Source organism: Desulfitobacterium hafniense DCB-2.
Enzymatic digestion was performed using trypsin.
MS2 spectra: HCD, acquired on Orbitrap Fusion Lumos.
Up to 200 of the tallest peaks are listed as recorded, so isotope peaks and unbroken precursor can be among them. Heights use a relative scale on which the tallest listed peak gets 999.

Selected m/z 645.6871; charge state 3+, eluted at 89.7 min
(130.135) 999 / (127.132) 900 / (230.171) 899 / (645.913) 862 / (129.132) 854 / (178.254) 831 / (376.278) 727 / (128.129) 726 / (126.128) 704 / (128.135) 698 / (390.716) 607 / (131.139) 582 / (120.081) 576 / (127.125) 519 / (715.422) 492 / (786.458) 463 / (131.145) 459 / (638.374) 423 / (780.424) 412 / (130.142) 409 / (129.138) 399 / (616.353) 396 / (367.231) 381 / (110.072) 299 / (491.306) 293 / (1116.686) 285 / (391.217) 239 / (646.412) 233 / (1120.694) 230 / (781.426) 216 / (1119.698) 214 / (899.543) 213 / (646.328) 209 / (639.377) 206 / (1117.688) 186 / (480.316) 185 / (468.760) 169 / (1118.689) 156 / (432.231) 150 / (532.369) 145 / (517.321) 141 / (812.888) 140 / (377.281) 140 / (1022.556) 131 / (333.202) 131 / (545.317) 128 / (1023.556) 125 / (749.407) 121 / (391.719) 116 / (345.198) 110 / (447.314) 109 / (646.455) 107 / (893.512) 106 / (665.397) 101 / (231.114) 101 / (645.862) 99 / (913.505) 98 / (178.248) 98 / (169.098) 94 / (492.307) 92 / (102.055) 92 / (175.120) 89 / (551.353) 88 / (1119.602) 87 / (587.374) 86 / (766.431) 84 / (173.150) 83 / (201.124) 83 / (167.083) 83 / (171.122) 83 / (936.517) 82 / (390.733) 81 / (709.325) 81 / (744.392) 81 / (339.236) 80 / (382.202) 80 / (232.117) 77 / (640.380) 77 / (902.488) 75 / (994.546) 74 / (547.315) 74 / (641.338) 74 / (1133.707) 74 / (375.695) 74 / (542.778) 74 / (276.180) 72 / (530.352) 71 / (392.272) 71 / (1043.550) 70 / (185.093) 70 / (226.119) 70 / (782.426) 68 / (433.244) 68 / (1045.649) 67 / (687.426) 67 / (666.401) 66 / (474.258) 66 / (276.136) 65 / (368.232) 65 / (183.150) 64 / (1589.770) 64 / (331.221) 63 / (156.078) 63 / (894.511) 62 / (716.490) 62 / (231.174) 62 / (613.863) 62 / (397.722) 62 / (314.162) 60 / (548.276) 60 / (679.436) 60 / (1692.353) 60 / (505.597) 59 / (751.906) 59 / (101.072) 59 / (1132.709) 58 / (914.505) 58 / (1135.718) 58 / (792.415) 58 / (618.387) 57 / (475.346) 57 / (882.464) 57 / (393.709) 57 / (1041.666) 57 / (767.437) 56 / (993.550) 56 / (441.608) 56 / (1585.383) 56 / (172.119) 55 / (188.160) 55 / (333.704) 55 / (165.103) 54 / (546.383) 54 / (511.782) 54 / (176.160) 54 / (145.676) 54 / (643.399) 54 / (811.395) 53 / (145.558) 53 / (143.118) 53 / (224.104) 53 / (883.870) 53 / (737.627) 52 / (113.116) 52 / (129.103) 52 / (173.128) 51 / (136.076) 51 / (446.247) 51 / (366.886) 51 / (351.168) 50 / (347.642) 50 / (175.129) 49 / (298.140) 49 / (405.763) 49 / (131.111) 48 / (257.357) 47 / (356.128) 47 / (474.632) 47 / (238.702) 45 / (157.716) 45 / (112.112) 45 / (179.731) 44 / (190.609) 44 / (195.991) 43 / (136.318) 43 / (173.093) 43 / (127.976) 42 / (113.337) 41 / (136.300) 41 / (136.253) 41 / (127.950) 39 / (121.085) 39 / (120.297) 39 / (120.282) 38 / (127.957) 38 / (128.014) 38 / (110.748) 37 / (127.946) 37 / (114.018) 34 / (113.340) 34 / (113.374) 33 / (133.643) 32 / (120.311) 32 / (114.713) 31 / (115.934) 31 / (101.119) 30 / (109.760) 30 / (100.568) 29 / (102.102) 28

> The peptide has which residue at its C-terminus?
Lysine, symbol K.

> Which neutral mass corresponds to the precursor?
First m/z − 1.00728, then × 3: 1934.039 Da.

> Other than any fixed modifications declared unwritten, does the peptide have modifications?
Yes, it bears a TMT 6/10/11-plex tag on the N-terminus and a TMT 6/10/11-plex tag on K12.

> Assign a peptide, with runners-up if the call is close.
{"[+229.1629]-HIANDLEFQFDK[+229.1629]": 0.99}

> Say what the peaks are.
Q immonium (101.072) | E immonium (102.055) | H immonium (110.072) | F immonium (120.081) | reporter ion (126.128) | reporter ion (127.125) | reporter ion (127.132) | reporter ion (128.129) | reporter ion (128.135) | reporter ion (129.132) | reporter ion (129.138) | reporter ion (130.135) | reporter ion (130.142) | reporter ion (131.139) | reporter ion (131.145) | cleaved tag (230.171) | cleaved tag isotope (231.174) | b3++ (276.180) | b4++ (333.202) | b4++ isotope (333.704) | a1 (339.236) | b1 (367.231) | b1 isotope (368.232) | y1 (376.278) | y1 isotope (377.281) | b5-NH3++ (382.202) | b5++ (390.716) | b5++ isotope (391.217) | b5++ 2nd isotope (391.719) | b2 (480.316) | y2 (491.306) | y2 isotope (492.307) | b7++ (511.782) | b3 (551.353) | y3 (638.374) | y3 isotope (639.377) | y3 2nd isotope (640.380) | b4 (665.397) | b4 isotope (666.401) | y4-NH3 (749.407) | y4 (766.431) | y4 isotope (767.437) | b5 (780.424) | b5 isotope (781.426) | b5 2nd isotope (782.426) | b6 (893.512) | b6 isotope (894.511) | y5 (913.505) | y5 isotope (914.505) | b7 (1022.556) | b7 isotope (1023.556)

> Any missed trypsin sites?
Zero.

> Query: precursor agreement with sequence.
From the calculated m/z, 645.6841, an error of +4.7 ppm follows.

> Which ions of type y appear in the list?
y1, y2, y3, y4 and y5.